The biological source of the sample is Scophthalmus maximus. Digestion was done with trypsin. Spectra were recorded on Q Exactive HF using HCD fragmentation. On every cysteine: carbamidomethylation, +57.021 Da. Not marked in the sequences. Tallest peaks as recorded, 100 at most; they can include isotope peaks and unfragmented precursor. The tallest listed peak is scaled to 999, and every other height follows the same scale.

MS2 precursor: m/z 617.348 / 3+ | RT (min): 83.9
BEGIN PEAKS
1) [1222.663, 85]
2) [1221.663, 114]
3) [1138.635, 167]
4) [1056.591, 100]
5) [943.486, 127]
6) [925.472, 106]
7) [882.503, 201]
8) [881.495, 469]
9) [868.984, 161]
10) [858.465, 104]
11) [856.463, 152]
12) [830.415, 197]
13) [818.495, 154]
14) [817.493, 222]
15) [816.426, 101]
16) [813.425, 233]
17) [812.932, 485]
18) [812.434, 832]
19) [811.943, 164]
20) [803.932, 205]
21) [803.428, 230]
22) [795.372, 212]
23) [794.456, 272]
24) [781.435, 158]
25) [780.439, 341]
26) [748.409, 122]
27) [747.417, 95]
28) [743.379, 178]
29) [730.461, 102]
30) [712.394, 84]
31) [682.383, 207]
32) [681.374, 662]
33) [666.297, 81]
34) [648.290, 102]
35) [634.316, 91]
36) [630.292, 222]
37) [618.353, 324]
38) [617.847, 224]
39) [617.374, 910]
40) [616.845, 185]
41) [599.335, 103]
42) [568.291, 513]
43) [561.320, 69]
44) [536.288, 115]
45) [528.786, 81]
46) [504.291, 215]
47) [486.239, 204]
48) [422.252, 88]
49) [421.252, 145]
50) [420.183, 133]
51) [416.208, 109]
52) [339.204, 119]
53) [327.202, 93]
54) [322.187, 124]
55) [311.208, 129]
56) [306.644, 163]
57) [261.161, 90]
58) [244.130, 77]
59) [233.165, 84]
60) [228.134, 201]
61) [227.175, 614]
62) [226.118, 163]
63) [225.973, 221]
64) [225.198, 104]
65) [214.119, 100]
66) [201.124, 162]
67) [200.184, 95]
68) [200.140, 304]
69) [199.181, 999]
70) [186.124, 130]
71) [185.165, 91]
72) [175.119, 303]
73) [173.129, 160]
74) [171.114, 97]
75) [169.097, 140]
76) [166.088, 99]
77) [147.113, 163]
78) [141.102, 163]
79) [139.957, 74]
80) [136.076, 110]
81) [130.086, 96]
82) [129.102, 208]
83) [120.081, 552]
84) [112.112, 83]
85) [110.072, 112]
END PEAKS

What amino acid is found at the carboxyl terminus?
Arginine, written R.

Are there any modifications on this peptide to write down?
Yes. On the peptide: oxidation on M7 and oxidation on M14.

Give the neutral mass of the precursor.
1849.022 Da, i.e. (m/z − 1.00728) × 3.

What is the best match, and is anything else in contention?
ILPAGIM(+15.99)SGLSLLM(+15.99)VFR (0.99)

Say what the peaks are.
* 199.181 = a2
* 617.374 = y5-CH4SO
* 812.434 = y15²⁺
* 681.374 = y5
* 227.175 = b2
* 120.081 = immonium F
* 568.291 = y4
* 812.932 = y15²⁺ M+1
* 881.495 = y7
* 780.439 = y15-CH4SO²⁺
* 175.119 = y1
* 794.456 = y6
* 803.428 = y15-H2O²⁺
* 817.493 = y7-CH4SO
* 504.291 = y4-CH4SO
* 682.383 = y5 M+1
* 803.932 = y15-H2O²⁺ M+1
* 486.239 = internal PAGIM(+15.99)
* 882.503 = y7 M+1
* 1138.635 = y10
* 141.102 = internal PA-CO
* 226.118 = internal PAG
* 201.124 = internal LS
* 868.984 = y16²⁺
* 173.129 = internal LS-CO
* 818.495 = y7-CH4SO M+1
* 856.463 = b9
* 421.252 = y3
* 169.097 = internal PA
* 322.187 = y2
* 339.204 = internal LPAG
* 1221.663 = y11-CH4SO
* 730.461 = y6-CH4SO
* 1056.591 = b11
* 171.114 = internal GI
* 200.184 = a2 M+1
* 422.252 = y3 M+1
* 1222.663 = y11-CH4SO M+1
* 712.394 = b7

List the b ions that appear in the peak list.
b2, b7, b9 and b11.